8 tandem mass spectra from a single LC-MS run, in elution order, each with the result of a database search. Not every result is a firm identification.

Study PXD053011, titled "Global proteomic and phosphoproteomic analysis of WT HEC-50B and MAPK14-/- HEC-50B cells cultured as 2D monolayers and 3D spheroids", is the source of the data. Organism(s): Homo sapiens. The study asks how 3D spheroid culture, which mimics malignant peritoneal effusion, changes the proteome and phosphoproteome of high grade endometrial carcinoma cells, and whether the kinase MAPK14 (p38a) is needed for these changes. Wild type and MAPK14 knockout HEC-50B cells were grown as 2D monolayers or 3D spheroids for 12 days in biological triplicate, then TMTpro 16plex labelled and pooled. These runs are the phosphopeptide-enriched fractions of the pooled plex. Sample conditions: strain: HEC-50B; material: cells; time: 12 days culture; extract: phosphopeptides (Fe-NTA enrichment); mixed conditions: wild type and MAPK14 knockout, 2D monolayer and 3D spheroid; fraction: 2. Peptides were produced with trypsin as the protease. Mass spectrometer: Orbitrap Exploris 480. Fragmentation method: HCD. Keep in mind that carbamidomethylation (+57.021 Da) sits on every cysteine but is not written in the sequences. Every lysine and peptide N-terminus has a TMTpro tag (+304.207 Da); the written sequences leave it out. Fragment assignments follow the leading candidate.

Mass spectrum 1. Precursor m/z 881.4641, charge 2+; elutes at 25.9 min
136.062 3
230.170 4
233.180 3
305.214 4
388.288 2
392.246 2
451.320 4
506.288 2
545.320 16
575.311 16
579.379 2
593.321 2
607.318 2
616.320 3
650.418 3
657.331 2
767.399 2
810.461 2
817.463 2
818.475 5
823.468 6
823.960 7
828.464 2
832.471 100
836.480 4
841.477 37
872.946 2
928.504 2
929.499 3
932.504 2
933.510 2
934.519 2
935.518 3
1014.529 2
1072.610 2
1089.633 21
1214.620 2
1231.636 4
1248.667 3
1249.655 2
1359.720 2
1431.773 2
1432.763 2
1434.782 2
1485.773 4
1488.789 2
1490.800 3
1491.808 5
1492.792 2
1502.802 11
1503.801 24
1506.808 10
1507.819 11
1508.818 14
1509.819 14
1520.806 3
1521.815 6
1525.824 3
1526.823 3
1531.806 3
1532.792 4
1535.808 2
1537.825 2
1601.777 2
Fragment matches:
| m/z | ion |
|---|---|
| 451.320 | y1 |
| 579.379 | y2 |
| 650.418 | y3 |
| 836.480 | y5 |
| 1089.633 | y7 |
| 545.320 | y7^2 |
| 392.246 | b1 |
| 506.288 | b2 |
| 818.475 | y5-H2O |
| 1072.610 | y7-NH3 |
| 575.311 | b3-H3PO4 |
| 828.464 | b5-H3PO4 |
| 1014.529 | b7-H3PO4 |
| 607.318 | b9-H3PO4^2 |
| 832.471 | p-H3PO4^2 |
| 872.946 | p-NH3^2 |
| 305.214 | whole tag |
Top candidate: SNS(ph)PRGEAQK
Probability correct: 0.99
Formula: C58[13C]14H123N18[15N]4O26P | Mass error: +3.9 ppm | Precursor neutral mass: 1760.914 Da

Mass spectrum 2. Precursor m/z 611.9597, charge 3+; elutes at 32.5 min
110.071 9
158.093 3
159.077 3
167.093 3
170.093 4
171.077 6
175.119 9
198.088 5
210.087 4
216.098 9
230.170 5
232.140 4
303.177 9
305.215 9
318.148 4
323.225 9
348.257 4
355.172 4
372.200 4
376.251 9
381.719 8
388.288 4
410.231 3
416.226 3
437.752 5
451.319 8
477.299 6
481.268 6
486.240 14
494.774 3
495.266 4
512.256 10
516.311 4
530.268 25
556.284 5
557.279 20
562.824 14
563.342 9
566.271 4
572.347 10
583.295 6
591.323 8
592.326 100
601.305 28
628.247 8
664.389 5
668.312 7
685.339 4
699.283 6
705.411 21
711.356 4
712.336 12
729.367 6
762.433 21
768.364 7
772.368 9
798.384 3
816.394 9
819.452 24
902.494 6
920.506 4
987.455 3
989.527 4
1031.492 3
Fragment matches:
| m/z | ion |
|---|---|
| 175.119 | y1 |
| 303.177 | y2 |
| 628.247 | y5 |
| 699.283 | y6 |
| 376.251 | b1 |
| 477.299 | b2 |
| 592.326 | b3 |
| 705.411 | b4 |
| 762.433 | b5 |
| 819.452 | b6 |
| 920.506 | b7 |
| 158.093 | y1-NH3 |
| 372.200 | y3-H3PO4 |
| 530.268 | y5-H3PO4 |
| 601.305 | y6-H3PO4 |
| 729.367 | y7-H3PO4 |
| 816.394 | y8-H3PO4 |
| 1031.492 | y11-H3PO4 |
| 902.494 | b7-H2O |
| 989.527 | b8-H2O |
| 348.257 | a1 |
| 159.077 | internal GT |
| 198.088 | internal SQ-H2O |
| 216.098 | internal SQ |
| 305.215 | whole tag |
Top candidate: ATDLGGTSQAGTS(ph)QR
Probability correct: 0.95
Formula: C64[13C]7H122N21[15N]2O31P | Mass error: -1.0 ppm | Precursor neutral mass: 1832.857 Da

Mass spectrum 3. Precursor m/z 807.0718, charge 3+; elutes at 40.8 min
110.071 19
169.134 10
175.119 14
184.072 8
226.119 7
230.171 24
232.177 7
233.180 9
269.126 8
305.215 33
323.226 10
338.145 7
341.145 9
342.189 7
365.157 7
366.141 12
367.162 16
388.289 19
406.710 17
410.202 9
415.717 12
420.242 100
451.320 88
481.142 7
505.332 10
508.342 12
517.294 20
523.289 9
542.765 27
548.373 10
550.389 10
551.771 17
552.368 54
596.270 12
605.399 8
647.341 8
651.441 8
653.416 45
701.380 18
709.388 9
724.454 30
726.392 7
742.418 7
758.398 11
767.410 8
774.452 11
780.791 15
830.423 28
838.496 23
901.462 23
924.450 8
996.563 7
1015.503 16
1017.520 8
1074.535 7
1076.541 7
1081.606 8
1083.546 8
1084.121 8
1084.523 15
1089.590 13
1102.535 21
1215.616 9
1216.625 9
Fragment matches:
| m/z | ion |
|---|---|
| 451.320 | y1 |
| 552.368 | y2 |
| 653.416 | y3 |
| 724.454 | y4 |
| 838.496 | y5 |
| 1076.541 | y7 |
| 420.242 | b1 |
| 517.294 | b2 |
| 701.380 | b4 |
| 830.423 | b5 |
| 901.462 | b6 |
| 1015.503 | b7 |
| 1102.535 | b8 |
| 1215.616 | b9 |
| 1084.523 | b8-H2O |
| 1074.535 | a8 |
| 481.142 | internal QS(ph)AN |
| 596.270 | internal PPSEAN |
| 305.215 | whole tag |
| 1216.625 | b9 isotope |
Top candidate: DPPSEANSIQS(ph)ANATTK
Probability correct: 0.95
Formula: C86[13C]14H166N23[15N]4O39P | Mass error: +0.4 ppm | Precursor neutral mass: 2418.194 Da

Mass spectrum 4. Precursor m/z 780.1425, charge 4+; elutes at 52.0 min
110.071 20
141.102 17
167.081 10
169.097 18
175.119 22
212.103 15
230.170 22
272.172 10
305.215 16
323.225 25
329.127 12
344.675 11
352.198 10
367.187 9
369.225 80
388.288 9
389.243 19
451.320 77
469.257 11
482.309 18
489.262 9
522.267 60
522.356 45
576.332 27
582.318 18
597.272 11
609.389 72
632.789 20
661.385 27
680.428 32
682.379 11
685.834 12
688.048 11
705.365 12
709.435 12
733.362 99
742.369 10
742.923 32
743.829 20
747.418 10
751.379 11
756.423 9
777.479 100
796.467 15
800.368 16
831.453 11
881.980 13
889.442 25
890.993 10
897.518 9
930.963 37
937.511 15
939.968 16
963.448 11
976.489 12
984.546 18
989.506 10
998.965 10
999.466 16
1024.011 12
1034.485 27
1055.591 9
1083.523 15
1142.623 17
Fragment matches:
| m/z | ion |
|---|---|
| 451.320 | y1 |
| 522.356 | y2 |
| 609.389 | y3 |
| 680.428 | y4 |
| 777.479 | y5 |
| 389.243 | y5^2 |
| 937.511 | y6 |
| 469.257 | y6^2 |
| 522.267 | b2 |
| 733.362 | b4 |
| 743.829 | b11^2 |
| 800.368 | b12^2 |
| 963.448 | b15^2 |
| 998.965 | b16^2 |
| 1034.485 | b17^2 |
| 1083.523 | b8-H3PO4 |
| 751.379 | b12-H3PO4^2 |
| 705.365 | a4 |
| 141.102 | internal PA-CO |
| 169.097 | internal PA |
| 212.103 | internal PN |
| 329.127 | internal CPA |
| 110.071 | immonium H |
| 305.215 | whole tag |
| 999.466 | b16^2 isotope |
Top candidate: GCPNPPSS(ph)PAHLPTQAAICPASAK
Probability correct: 0.75
Not ruled out: GCPNPPS(ph)SPAHLPTQAAICPASAK 0.25
The doubt is over which residue is modified.
Precursor neutral mass: 3116.541 Da

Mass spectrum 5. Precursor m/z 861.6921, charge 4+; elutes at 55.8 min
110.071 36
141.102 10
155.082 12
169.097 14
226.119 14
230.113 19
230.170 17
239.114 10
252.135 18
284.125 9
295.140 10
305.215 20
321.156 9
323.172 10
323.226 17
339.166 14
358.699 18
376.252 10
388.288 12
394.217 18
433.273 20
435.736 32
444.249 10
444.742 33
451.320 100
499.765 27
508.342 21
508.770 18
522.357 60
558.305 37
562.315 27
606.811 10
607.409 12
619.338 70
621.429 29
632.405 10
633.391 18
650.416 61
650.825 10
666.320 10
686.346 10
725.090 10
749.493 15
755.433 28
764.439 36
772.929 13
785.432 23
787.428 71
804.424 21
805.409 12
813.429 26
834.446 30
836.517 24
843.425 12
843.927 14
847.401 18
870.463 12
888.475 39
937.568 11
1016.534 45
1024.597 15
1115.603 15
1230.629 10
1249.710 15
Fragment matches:
| m/z | ion |
|---|---|
| 451.320 | y1 |
| 522.357 | y2 |
| 650.416 | y3 |
| 836.517 | y5 |
| 937.568 | y6 |
| 1024.597 | y7 |
| 1249.710 | y9 |
| 843.425 | y13^2 |
| 433.273 | b1 |
| 562.315 | b2 |
| 619.338 | b3 |
| 787.428 | b5 |
| 888.475 | b6 |
| 1016.534 | b7 |
| 1115.603 | b8 |
| 1230.629 | b9 |
| 632.405 | y3-H2O |
| 633.391 | y3-NH3 |
| 870.463 | b6-H2O |
| 141.102 | internal PA-CO |
| 155.082 | internal GP |
| 169.097 | internal PA |
| 226.119 | internal PQ |
| 230.113 | internal TQ |
| 284.125 | internal EGP |
| 305.215 | whole tag |
| 843.927 | y13^2 isotope |
Top candidate: QEGPATQVDSAVGTLPATS(ph)PQSTSVQAK
Probability correct: 0.75
Not ruled out: QEGPATQVDS(ph)AVGTLPATSPQSTSVQAK 0.15; QEGPATQVDSAVGTLPAT(ph)SPQSTSVQAK 0.10
The doubt is over which residue is modified.
Precursor neutral mass: 3442.739 Da

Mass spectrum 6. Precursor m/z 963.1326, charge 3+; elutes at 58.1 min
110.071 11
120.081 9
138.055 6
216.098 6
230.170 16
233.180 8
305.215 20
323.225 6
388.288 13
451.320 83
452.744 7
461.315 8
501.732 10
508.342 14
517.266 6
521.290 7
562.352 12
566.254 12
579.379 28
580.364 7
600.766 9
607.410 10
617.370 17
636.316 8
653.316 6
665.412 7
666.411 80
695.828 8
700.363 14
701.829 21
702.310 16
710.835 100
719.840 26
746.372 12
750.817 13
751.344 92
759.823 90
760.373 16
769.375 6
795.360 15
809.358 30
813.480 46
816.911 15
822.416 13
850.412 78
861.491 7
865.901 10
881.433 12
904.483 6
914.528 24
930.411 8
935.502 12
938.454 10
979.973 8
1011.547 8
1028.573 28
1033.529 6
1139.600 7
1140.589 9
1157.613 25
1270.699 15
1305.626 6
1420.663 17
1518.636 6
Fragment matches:
| m/z | ion |
|---|---|
| 451.320 | y1 |
| 579.379 | y2 |
| 666.411 | y3 |
| 813.480 | y4 |
| 914.528 | y5 |
| 1028.573 | y6 |
| 1157.613 | y7 |
| 1270.699 | y8 |
| 461.315 | b1 |
| 501.732 | b6^2 |
| 566.254 | b7^2 |
| 702.310 | b10^2 |
| 1518.636 | b11 |
| 759.823 | b11^2 |
| 809.358 | b12^2 |
| 865.901 | b13^2 |
| 562.352 | y2-NH3 |
| 1011.547 | y6-NH3 |
| 1139.600 | y7-H2O |
| 1140.589 | y7-NH3 |
| 617.370 | b3-H3PO4 |
| 904.483 | b6-H3PO4 |
| 452.744 | b6-H3PO4^2 |
| 1033.529 | b7-H3PO4 |
| 517.266 | b7-H3PO4^2 |
| 600.766 | b8-H2O^2 |
| 1305.626 | b10-H3PO4 |
| 653.316 | b10-H3PO4^2 |
| 1420.663 | b11-H3PO4 |
| 710.835 | b11-H3PO4^2 |
| 750.817 | b11-H2O^2 |
| 760.373 | b12-H3PO4^2 |
| 816.911 | b13-H3PO4^2 |
| 881.433 | b14-H3PO4^2 |
| 938.454 | b15-H3PO4^2 |
| 216.098 | internal NT |
| 120.081 | immonium F |
| 305.215 | whole tag |
Top candidate: RSS(ph)SAEESGQDVLENTFSQK
Probability correct: 0.40
Not ruled out: RS(ph)SSAEESGQDVLENTFSQK 0.25; RSSS(ph)AEESGQDVLENTFSQK 0.25
The doubt is over which residue is modified.
Precursor neutral mass: 2886.376 Da

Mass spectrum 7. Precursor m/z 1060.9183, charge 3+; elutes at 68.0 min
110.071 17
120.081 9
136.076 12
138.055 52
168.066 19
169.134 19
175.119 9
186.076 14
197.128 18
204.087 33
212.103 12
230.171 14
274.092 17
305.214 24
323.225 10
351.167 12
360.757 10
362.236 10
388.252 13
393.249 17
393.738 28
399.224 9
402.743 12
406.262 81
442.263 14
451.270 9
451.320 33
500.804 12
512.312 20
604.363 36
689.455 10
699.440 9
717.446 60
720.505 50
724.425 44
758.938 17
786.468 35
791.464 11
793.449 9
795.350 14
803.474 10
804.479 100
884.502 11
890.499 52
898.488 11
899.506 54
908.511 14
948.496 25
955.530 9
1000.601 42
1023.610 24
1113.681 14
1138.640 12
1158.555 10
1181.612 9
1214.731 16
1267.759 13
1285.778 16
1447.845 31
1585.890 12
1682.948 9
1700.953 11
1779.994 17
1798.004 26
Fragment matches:
| m/z | ion |
|---|---|
| 451.320 | y1 |
| 720.505 | y3 |
| 360.757 | y3^2 |
| 1023.610 | y6 |
| 512.312 | y6^2 |
| 1138.640 | y7 |
| 1447.845 | y10 |
| 724.425 | y10^2 |
| 948.496 | y14^2 |
| 406.262 | b1 |
| 604.363 | b3 |
| 717.446 | b4 |
| 804.479 | b5 |
| 1000.601 | b7 |
| 1113.681 | b8 |
| 1214.731 | b9 |
| 1285.778 | b10 |
| 758.938 | y11-H3PO4^2 |
| 1700.953 | y13-H3PO4 |
| 1798.004 | y14-H3PO4 |
| 899.506 | y14-H3PO4^2 |
| 699.440 | b4-H2O |
| 786.468 | b5-H2O |
| 1267.759 | b10-H2O |
| 689.455 | a4 |
| 169.134 | internal PV-CO |
| 197.128 | internal PV |
| 399.224 | internal PTIS |
| 305.214 | whole tag |
Top candidate: TPTISPVITAPPSS(ph)PVLDTSDIRK
Probability correct: 0.98
Formula: C126[13C]14H237N30[15N]4O46P | Mass error: -0.3 ppm | Precursor neutral mass: 3179.733 Da

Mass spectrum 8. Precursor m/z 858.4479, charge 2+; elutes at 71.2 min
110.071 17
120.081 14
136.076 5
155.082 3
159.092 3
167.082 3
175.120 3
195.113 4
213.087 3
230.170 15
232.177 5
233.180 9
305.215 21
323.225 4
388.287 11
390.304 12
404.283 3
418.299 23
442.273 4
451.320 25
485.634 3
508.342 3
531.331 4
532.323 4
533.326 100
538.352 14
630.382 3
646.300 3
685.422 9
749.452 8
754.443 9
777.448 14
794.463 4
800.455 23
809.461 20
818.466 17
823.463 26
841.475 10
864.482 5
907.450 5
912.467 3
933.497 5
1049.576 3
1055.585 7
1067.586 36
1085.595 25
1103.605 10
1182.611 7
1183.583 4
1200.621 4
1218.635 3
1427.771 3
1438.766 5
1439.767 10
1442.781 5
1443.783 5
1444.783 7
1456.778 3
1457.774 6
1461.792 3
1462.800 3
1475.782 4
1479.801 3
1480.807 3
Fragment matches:
| m/z | ion |
|---|---|
| 451.320 | y1 |
| 538.352 | y2 |
| 685.422 | y3 |
| 1183.583 | y7 |
| 418.299 | b1 |
| 533.326 | b2 |
| 630.382 | b3 |
| 777.448 | b4 |
| 864.482 | b5 |
| 754.443 | y4-H3PO4 |
| 841.475 | y5-H3PO4 |
| 1085.595 | y7-H3PO4 |
| 1200.621 | y8-H3PO4 |
| 933.497 | b6-H3PO4 |
| 390.304 | a1 |
| 749.452 | a4 |
| 809.461 | p-H3PO4^2 |
| 213.087 | internal DP |
| 120.081 | immonium F |
| 305.215 | whole tag |
Top candidate: LDPFSS(ph)FSK
Probability correct: 0.99
Formula: C64[13C]14H121N12[15N]4O24P | Mass error: -0.9 ppm | Precursor neutral mass: 1714.881 Da